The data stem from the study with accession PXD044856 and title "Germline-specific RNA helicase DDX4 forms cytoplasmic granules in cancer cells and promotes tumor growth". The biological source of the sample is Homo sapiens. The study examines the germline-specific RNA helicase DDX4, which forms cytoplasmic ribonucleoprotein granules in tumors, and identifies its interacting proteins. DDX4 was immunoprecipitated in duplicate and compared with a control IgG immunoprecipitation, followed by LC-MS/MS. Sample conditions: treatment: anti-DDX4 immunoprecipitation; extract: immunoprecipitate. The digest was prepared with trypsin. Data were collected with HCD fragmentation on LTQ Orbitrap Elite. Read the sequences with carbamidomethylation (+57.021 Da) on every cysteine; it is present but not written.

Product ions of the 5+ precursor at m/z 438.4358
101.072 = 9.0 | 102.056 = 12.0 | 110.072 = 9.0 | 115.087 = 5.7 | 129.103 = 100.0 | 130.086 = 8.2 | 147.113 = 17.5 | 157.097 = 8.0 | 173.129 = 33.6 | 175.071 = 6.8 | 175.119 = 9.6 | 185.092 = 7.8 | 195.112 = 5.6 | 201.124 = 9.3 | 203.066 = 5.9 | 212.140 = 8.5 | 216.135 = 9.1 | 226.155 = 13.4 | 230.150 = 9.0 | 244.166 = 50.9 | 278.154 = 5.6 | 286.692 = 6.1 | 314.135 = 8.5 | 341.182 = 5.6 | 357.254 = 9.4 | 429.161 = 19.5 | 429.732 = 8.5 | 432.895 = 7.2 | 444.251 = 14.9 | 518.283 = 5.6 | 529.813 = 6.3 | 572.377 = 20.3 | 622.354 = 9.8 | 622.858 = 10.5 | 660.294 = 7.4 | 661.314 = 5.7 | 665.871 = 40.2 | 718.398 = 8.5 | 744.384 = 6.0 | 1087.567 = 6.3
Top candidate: TKPSEDSLSGQKGDSVSKLPK
Match probability: 0.90
Elemental formula: C92H158N26O35 | Calculated mass: 2187.1383 Da | Cleavages seen: 8 of 20 | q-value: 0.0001 | Protein match: RNA-binding protein FXR2 (FXR2, P51116) | Location: 631-651 | Organism: Homo sapiens | Stretches of unproven order: T1-K2, P3-L8, G10-Q11, K12-V16, S17-K18
Peak assignments: immonium Q = 101.072, immonium E = 102.056, y1-H2O = 129.103, y1-NH3 = 130.086, y1 = 147.113, b2-H2O = 212.140, y2-H2O = 226.155, b2 = 230.150, y2 = 244.166, y5^2 = 286.692, PSE internal = 314.135, y3 = 357.254, PSED internal = 429.161, y13^3 = 444.251, y10^2 = 529.813, y5 = 572.377, y12^2 = 622.354, y12^2 isotope = 622.858, y13^2 = 665.871